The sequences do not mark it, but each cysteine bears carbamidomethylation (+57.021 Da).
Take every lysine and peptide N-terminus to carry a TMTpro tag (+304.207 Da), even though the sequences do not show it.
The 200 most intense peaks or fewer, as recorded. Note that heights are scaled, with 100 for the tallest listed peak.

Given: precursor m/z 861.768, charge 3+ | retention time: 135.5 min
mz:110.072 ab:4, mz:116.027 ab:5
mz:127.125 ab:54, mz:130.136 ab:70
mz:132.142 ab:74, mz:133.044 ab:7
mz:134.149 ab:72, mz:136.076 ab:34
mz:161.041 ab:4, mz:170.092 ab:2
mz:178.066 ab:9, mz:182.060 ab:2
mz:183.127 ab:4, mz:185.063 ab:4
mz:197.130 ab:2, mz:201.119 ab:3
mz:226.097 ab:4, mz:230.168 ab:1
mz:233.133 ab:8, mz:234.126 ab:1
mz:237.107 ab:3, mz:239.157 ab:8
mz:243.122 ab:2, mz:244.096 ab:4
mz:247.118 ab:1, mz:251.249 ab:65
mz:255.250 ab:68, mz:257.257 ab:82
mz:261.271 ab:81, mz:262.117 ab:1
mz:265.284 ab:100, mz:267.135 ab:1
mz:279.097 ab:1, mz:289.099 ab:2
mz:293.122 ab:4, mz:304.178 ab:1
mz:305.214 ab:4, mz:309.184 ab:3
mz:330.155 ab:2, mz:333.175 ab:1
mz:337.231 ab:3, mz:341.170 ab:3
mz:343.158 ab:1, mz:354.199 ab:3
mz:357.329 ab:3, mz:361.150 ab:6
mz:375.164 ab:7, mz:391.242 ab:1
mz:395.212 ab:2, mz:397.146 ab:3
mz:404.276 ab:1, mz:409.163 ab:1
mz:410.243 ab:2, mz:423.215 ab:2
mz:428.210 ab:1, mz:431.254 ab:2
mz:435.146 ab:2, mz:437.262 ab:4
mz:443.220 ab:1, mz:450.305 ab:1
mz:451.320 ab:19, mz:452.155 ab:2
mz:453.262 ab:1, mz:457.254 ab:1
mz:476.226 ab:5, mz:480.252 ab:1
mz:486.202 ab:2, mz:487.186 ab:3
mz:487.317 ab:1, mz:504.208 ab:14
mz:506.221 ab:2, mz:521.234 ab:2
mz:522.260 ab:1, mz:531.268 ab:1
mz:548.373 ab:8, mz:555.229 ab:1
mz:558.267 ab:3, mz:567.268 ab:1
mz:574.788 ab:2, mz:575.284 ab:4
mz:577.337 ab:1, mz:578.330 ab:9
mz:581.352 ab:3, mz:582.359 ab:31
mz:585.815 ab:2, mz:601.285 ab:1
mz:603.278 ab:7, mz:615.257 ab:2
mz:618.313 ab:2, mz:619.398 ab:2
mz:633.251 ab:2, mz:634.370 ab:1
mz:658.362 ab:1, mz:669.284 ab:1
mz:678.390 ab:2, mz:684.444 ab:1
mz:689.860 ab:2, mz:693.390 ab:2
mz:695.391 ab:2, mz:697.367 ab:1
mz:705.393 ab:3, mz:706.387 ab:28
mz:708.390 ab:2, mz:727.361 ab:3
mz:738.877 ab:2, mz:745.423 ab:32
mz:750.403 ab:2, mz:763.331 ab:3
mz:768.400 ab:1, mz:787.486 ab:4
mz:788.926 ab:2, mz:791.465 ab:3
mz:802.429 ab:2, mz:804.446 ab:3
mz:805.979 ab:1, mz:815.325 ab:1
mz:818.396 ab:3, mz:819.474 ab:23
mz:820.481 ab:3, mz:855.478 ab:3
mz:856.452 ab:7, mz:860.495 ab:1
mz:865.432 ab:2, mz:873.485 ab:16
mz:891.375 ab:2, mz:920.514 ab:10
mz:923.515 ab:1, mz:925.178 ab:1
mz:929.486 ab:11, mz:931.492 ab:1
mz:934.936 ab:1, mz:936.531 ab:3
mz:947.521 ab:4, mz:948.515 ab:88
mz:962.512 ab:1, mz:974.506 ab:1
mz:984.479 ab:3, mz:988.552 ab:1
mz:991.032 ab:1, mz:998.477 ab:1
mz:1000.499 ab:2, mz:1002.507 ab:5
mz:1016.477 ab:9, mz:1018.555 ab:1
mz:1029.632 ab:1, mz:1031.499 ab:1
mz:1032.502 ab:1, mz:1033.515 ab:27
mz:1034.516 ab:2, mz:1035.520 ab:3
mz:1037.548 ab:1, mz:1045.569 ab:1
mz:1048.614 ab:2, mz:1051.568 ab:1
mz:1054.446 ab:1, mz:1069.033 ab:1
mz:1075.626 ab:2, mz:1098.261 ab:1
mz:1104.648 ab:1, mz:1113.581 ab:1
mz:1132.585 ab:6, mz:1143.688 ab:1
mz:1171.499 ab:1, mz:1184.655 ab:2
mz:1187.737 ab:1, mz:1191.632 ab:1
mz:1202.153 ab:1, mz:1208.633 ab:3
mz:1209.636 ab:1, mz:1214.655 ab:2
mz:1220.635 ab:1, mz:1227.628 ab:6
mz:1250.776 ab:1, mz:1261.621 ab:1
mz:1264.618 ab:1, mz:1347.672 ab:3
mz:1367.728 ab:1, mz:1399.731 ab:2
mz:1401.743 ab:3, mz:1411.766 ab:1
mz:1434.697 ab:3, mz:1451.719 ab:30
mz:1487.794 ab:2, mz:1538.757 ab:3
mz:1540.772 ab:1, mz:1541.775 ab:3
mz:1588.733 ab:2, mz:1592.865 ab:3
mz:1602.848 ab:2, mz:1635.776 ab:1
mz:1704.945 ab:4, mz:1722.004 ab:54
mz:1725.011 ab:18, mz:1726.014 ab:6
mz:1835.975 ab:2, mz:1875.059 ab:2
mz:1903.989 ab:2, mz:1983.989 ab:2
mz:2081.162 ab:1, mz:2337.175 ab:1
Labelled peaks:
127.125,reporter ion
130.136,reporter ion
132.142,reporter ion
133.044,C(cam) immonium
134.149,reporter ion
136.076,Y immonium
305.214,intact tag
375.164,int(PYN)
451.320,y1
504.208,int(EPYN)
578.330,b2
582.359,y2
603.278,int(PYNEV)
678.390,a3
706.387,b3
745.423,y3
818.396,y10²⁺
819.474,b4
820.481,b4 M+1
855.478,y4-H2O
856.452,y4-NH3
873.485,y4
931.492,b5-NH3
948.515,b5
1033.515,y5
1034.516,y5 M+1
1045.569,b6
1132.585,y6
1208.633,b7
1209.636,b7 M+1
1261.621,y7
1434.697,b9-NH3
1451.719,b9
1635.776,y10
Best match: CLQLEPYNEVCQYMK, probability 0.99
Molecular formula: C101[13C]14H181N23[15N]4O33S3; Calculated monoisotopic mass: 2582.2828 Da; Explained intensity: 45%; Bond coverage: 13 of 14; Measured neutral mass: 2582.282 Da

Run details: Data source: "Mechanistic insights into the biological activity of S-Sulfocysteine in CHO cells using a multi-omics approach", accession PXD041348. Taxon: Cricetulus griseus. Recorded for this sample: run type: fraction series; strain: CHO-K1 GS; material: cells; extract: tryptic peptides, high pH reversed-phase fraction; fraction: fraction 3. Protease: trypsin. Spectra from timsTOF Pro.